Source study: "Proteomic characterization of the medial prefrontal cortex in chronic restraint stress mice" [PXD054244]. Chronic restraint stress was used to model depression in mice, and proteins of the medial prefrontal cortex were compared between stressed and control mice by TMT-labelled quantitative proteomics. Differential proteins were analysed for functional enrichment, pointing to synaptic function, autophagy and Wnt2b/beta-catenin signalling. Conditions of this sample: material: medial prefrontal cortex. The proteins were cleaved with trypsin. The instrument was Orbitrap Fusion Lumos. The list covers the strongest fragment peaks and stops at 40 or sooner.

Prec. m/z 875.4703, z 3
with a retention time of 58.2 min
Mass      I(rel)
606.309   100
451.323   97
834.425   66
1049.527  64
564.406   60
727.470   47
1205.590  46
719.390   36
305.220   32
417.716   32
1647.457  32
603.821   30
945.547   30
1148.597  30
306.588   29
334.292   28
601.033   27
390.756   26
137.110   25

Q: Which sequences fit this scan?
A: [+304.2071]-GEDLDSQVGVIDFSMYLK[+304.2071] 99%

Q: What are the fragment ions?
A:
451.323,y1
564.406,y2
727.470,y3
945.547,y5
606.309,b3
719.390,b4
834.425,b5
1049.527,b7
1148.597,b8
1205.590,b9

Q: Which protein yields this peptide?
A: RUN and FYVE domain-containing protein 2 (Rufy2, Q8R4C2), residues 168 to 185; it is shared, with other genes numbering 1.

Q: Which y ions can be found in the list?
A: y1, y2, y3 and y5.

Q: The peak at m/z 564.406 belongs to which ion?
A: m/z 564.406 is y2: the last 2 residues (LK), charge 1+.